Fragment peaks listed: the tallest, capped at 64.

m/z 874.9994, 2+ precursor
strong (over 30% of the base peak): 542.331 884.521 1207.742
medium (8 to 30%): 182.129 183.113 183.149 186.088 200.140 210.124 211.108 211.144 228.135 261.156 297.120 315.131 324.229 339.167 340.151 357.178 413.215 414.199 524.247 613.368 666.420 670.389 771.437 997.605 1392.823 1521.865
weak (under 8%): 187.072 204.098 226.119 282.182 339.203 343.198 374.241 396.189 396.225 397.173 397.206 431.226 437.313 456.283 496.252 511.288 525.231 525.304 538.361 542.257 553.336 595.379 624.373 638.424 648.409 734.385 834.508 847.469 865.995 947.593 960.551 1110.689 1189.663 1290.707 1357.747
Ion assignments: 261.156 is y2 +NK, 374.241 is y3 +I, 542.331 is y5 +PA, 613.368 is y6 +A, 670.389 is y7 +G, 771.437 is y8 +T, 884.521 is y9 +L, 997.605 is y10 +I, 1110.689 is y11 +I, 1207.742 is y12 +P, 1392.823 is y14 +GQ, 1521.865 is y15 +E, 228.135 is b2 +QV, 357.178 is b3 +E, 414.199 is b4 +G, 542.257 is b5 +Q, 525.304 is y5-NH3, 210.124 is b2-H2O, 211.108 is b2-NH3, 339.167 is b3-H2O, 340.151 is b3-NH3, 396.189 is b4-H2O, 397.173 is b4-NH3, 524.247 is b5-H2O, 525.231 is b5-NH3, 734.385 is b7-H2O, 847.469 is b8-H2O, 960.551 is b9-H2O, 1189.663 is b12-H2O, 1357.747 is b14-H2O, 200.140 is a2, 865.995 is p-H2O++, 183.149 is internal-PI-CO, 186.088 is internal-GQ, 187.072 is internal-EG, 211.144 is internal-PI, 226.119 is internal-QP, 282.182 is internal-PAI, 297.120 is internal-EGQ-H2O, 315.131 is internal-EGQ, 324.229 is internal-PII, 339.203 is internal-QPI, 343.198 is internal-LTGA, 396.225 is internal-GQPI, 437.313 is internal-PIIL, 538.361 is internal-PIILT, 595.379 is internal-PIILTG
Proposed peptide: QVEGQPIILTGAPAINK
Confidence: 0.99
Elemental formula: C78H133N21O24
Error: +0.6 ppm
Share of listed intensity explained: 85%
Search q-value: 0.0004
Protein: Acetyl-CoA carboxylase (ACC1, Q00955)
Species: Saccharomyces cerevisiae

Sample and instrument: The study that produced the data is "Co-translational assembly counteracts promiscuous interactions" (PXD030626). The origin of the sample is Saccharomyces cerevisiae. Sample details: material: affinity pull-down eluate. Digest: trypsin. The data come from Orbitrap Fusion Lumos. The software merged each recognised isotope cluster into one peak at charge 1.